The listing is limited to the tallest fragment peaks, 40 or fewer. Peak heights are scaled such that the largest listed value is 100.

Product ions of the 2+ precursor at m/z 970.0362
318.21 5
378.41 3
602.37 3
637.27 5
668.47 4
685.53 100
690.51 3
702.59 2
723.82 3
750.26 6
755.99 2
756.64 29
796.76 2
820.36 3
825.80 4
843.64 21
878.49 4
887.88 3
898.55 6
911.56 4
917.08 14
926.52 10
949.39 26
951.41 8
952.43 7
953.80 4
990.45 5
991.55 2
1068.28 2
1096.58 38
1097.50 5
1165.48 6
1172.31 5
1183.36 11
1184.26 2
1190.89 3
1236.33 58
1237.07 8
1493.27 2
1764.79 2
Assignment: [Delta:H(2)C(2)]-VVLAEVIQAFSAPENAVR (40%)
Assignments: 637.27 is b6, 668.47 is y6-NH3, 685.53 is y6, 750.26 is b7, 756.64 is y7, 843.64 is y8, 878.49 is b8, 898.55 is y17-H2O^2, 949.39 is b9, 990.45 is y9, 991.55 is y9 M+1, 1096.58 is b10, 1097.50 is b10 M+1, 1165.48 is b11-H2O, 1183.36 is b11, 1184.26 is b11 M+1, 1764.79 is b17

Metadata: The sample is from Homo sapiens. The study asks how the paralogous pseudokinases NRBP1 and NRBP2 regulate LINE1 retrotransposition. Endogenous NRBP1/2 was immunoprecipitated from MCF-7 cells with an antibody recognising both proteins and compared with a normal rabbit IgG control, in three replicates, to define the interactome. Conditions of this sample: strain: MCF-7; material: cells; extract: immunoprecipitate, in-gel trypsin digest. The proteins underwent trypsin digestion. Expect fragment mass errors of up to 0.5 m/z.